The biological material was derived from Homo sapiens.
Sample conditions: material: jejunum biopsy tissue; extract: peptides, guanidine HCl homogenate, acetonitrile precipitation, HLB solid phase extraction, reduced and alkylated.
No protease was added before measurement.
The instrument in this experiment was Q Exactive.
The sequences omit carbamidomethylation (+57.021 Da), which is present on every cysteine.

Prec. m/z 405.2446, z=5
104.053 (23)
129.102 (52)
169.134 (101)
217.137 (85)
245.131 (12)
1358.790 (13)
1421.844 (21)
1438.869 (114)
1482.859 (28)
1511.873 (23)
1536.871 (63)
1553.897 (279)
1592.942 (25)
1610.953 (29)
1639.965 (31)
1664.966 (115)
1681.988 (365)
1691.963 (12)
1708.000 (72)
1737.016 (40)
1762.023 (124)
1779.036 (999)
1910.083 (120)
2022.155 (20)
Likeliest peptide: IQINSLLKLKSEADKPKP 25% / LSKTALKNQRKHEAKKAA 15% / anything else 60%
The evidence is split between these peptides.
Observed mass: 2021.187 Da
Identified fragments for the first candidate: 1438.869 b13; 1553.897 b14; 1681.988 b15; 1779.036 b16; 1421.844 b13-NH3; 1536.871 b14-NH3; 1664.966 b15-NH3; 1762.023 b16-NH3